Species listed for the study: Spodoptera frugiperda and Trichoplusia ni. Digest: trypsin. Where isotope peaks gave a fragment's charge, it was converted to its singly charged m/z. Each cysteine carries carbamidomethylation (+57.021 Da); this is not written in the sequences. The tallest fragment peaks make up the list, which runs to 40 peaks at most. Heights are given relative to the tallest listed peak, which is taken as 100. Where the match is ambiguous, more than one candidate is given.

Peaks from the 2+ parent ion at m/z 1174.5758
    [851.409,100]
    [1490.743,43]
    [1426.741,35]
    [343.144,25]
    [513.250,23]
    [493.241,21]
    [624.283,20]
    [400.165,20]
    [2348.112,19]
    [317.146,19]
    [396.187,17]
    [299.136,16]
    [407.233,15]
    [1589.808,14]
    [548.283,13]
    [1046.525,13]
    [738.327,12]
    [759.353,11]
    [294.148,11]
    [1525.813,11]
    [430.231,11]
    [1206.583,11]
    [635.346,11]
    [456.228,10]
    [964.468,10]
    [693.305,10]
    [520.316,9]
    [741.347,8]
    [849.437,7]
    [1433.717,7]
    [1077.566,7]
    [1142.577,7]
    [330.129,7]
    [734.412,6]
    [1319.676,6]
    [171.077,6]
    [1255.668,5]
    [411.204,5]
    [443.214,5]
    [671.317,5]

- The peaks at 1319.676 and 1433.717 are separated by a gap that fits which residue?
  The match is asparagine (N): gap 114.041, residue mass 114.043.

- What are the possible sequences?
  - STQIEEAVGNLELDDVDILM(ox)K (99%)

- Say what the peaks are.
  y2 at 294.148, y3 at 407.233, y4 at 520.316, y5 at 635.346, y6 at 734.412, y7 at 849.437, y8 at 964.468, y10 at 1206.583, y11 at 1319.676, y12 at 1433.717, y13 at 1490.743, y14 at 1589.808, b3 at 317.146, b4 at 430.231, b7 at 759.353, b11 at 1142.577, y13-CH4SO at 1426.741, y14-CH4SO at 1525.813, b2-H2O at 171.077, b3-H2O at 299.136, b7-H2O at 741.347, int EEA at 330.129, int IEEA at 443.214

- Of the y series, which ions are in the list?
  y2, y3, y4, y5, y6, y7, y8, y10, y11, y12, y13 and y14.

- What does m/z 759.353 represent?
  The peak at m/z 759.353 is b7: the first 7 residues (STQIEEA), charge 1+.

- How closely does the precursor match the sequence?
  Using the theoretical m/z of 1174.5805, one obtains an error of -4.0 ppm.